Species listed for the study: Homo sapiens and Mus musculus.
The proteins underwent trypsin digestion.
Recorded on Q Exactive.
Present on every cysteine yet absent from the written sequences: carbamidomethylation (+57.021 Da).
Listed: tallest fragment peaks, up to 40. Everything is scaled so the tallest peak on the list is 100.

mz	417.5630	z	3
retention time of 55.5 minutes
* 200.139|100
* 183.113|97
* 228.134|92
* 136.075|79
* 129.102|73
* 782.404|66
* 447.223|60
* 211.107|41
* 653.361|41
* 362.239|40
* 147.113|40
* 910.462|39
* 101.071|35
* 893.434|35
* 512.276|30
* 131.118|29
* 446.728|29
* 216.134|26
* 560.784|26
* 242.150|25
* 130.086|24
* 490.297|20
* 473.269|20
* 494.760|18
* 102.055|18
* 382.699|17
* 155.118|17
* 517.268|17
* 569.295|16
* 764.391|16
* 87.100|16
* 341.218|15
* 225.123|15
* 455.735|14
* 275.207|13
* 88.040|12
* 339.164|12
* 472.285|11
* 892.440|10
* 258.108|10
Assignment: LNLQEYQSKK - high
Chemical formula: C55H91N15O18
Calculated mass: 1249.6667 Da
Precursor error: +0.4 ppm
Bonds covered: 9 of 9
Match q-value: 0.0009
Order not fixed by the main ion series: none
Annotated peaks:
200.139  a2
228.134  b2
136.075  imm(Y)
129.102  y1-H2O
782.404  y6
447.223  y7-NH3++
211.107  b2-NH3
653.361  y5
362.239  y3
147.113  y1
910.462  y7
101.071  imm(Q)
893.434  y7-NH3
512.276  y8++
446.728  y7-H2O++
216.134  SK internal
560.784  y9-NH3++
242.150  LQ internal
130.086  y1-NH3
490.297  y4
473.269  y4-NH3
102.055  imm(E)
382.699  y6-H2O++
569.295  y9++
764.391  y6-H2O
341.218  b3
455.735  y7++
275.207  y2
472.285  y4-H2O
258.108  QE internal